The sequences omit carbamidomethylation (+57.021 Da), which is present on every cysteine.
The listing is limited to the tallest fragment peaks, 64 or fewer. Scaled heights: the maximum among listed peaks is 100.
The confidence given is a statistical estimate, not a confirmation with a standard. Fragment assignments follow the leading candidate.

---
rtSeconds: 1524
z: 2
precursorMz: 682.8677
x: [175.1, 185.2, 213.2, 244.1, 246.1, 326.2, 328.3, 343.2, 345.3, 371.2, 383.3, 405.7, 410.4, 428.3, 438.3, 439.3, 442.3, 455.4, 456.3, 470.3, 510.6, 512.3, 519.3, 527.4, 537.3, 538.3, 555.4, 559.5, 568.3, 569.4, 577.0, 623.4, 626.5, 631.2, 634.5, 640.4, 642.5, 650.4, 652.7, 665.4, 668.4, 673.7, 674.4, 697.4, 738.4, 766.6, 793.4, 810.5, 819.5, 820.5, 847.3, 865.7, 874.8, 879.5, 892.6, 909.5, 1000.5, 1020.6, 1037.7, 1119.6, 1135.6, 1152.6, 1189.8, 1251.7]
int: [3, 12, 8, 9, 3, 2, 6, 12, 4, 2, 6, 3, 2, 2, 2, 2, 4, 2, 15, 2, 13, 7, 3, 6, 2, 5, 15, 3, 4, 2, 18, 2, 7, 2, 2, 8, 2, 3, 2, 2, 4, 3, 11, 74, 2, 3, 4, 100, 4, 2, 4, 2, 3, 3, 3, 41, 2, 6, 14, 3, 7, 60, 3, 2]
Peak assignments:
175.1	y1+
185.2	a2+
213.2	b2+
246.1	y2+
328.3	b3+
383.3	y3+
405.7	y7++
428.3	a4+
438.3	b4-H2O+
439.3	b4-NH3+
455.4	y8++
456.3	b4+
510.6	y9-H2O++
512.3	y4+
519.3	y9++
527.4	a5+
537.3	b5-H2O+
538.3	b5-NH3+
555.4	b5+
577.0	y10++
623.4	y5-NH3+
626.5	y11++
640.4	y5+
650.4	b6-H2O+
668.4	b6+
697.4	y6+
793.4	y7-NH3+
810.5	y7+
892.6	y8-NH3+
909.5	y8+
1020.6	y9-NH3+
1037.7	y9+
1119.6	b10+
1135.6	y10-NH3+
1152.6	y10+
1251.7	y11+
Leading candidate: LVDQVIGQEHAR
Confidence: secure
Modified residues: none
Elemental formula: C58H97N19O19
Theoretical neutral mass: 1363.7208 Da
Matched intensity: 83%
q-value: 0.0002

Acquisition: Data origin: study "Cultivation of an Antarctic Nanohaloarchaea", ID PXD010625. Experimental condition: run type: fraction series; organism: Candidatus Nanohaloarchaeum antarcticus with Halorubrum lacusprofundi (enrichment co-culture); material: cells (whole cell protein extract); extract: SDS-PAGE gel slice, in-gel trypsin digest; fraction: gel slice 95-175 kDa. Enzymatic digestion was performed using trypsin. These spectra were measured on Orbitrap Fusion Lumos. The fragment scans are low resolution (about ±0.5 m/z).